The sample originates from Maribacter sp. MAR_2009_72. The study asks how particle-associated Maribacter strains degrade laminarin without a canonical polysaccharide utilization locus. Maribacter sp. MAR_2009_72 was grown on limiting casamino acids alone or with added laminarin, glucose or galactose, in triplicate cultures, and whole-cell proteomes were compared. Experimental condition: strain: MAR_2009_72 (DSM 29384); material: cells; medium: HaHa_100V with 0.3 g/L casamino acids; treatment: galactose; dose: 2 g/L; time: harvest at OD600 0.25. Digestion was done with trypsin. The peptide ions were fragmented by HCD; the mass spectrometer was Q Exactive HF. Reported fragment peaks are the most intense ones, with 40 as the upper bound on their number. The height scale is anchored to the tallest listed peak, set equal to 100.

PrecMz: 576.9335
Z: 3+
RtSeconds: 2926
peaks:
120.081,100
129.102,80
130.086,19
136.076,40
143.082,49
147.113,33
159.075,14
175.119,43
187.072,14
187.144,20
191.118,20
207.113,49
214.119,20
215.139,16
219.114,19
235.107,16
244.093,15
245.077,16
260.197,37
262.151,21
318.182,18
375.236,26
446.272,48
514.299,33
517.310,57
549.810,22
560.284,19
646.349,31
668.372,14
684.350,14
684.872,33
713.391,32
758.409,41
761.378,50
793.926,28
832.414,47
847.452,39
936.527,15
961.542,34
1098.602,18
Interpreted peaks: {"120.081": "imm(F)", "175.119": "y(1)", "207.113": "a(2)", "235.107": "b(2)", "262.151": "y(2)", "375.236": "y(3)", "446.272": "y(4)", "517.310": "y(5)", "646.349": "y(6)", "761.378": "y(7)", "832.414": "y(8)"}
What it could be:
1. SFNSFNEAADEAAISR - almost certain, 99%
Modified residues: none | Chemical formula: C73H109N21O28 | Theoretical neutral mass: 1727.7751 Da | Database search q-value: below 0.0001 | Stretches of unproven order: S1-F2, N3-A8